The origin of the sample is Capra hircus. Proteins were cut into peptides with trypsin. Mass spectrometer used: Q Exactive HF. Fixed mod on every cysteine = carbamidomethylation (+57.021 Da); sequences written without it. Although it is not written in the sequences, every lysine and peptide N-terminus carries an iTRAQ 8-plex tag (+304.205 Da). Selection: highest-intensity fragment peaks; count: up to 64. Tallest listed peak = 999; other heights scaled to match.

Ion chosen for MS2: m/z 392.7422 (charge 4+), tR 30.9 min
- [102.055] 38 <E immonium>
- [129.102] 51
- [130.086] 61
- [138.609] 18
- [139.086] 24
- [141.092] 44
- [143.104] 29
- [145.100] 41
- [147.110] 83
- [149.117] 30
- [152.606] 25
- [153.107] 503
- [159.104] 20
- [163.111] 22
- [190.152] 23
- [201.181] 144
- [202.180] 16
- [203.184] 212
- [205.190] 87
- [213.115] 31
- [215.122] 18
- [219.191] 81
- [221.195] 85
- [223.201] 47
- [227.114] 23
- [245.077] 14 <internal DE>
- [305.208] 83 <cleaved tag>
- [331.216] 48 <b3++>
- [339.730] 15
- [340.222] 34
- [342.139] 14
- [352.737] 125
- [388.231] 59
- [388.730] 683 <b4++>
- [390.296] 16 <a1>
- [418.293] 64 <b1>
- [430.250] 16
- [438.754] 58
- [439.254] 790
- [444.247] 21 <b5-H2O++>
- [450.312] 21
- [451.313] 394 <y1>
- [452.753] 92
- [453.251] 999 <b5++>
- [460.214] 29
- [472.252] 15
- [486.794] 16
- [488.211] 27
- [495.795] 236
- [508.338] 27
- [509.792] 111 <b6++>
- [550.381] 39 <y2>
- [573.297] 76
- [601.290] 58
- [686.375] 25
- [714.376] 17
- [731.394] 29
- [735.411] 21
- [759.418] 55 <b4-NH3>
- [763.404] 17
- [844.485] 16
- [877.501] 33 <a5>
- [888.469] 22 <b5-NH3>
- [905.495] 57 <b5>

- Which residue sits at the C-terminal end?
  Lysine [K].

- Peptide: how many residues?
  8 residues.

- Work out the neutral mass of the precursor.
  1566.940 Da, i.e. (m/z − 1.00728) × 4.

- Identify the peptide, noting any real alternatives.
  LSRDELVK
Confidence: confident, 98%